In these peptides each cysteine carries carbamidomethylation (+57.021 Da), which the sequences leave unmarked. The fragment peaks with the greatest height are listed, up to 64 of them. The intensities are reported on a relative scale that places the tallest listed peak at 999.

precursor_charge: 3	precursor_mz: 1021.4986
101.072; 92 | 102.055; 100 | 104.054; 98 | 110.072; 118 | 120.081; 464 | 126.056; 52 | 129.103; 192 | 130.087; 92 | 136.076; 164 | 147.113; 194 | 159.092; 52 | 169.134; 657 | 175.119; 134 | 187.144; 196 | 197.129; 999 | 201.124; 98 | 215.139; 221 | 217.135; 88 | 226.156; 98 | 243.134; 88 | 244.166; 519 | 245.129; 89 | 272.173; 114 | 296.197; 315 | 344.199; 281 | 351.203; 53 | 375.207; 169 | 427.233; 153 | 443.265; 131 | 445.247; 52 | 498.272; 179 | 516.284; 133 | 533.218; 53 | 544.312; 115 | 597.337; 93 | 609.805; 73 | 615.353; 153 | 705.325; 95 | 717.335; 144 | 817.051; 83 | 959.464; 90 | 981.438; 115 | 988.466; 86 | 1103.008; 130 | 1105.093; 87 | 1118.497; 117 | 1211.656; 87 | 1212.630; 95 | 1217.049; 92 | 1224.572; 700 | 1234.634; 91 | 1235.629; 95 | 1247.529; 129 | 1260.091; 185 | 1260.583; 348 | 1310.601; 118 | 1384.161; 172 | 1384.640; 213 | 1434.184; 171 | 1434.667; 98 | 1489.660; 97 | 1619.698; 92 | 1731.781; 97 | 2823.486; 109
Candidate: VPVFTAPFCQALLEELEHFEQSDMPK (99%)
Modified residues: only the fixed ones
Formula: C139H208N32O42S2
Calculated mass: 3061.4565 Da
Cleavages seen: 15 of 25
Residues whose order the peaks leave open: P7-L12, L13-E14, E15-L16, F19-E20, Q21-D23
Peak labels:
- immonium Q, 101.072
- immonium E, 102.055
- immonium M, 104.054
- immonium H, 110.072
- immonium F, 120.081
- y1-H2O, 129.103
- y1-NH3, 130.087
- y1, 147.113
- a2, 169.134
- b2, 197.129
- LE-CO internal, 215.139
- PF-CO internal, 217.135
- y2-H2O, 226.156
- LE internal, 243.134
- y2, 244.166
- PF internal, 245.129
- b3, 296.197
- PVF internal, 344.199
- y3, 375.207
- b4, 443.265
- PVFT internal, 445.247
- PVFTA internal, 516.284
- PFCQ internal, 533.218
- b5, 544.312
- b6-H2O, 597.337
- b6, 615.353
- y6, 705.325
- y8, 981.438
- y25+++, 988.466
- y9, 1118.497
- y20++, 1224.572
- y10, 1247.529
- y21++, 1260.091
- y21++ iso1, 1260.583
- y22++, 1310.601
- y23++, 1384.161
- y12, 1489.660
- y14, 1731.781

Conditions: Source species: Homo sapiens. Sample conditions: material: cell line; strain: TOV112D. The digesting enzyme was trypsin. Dissociation method: HCD.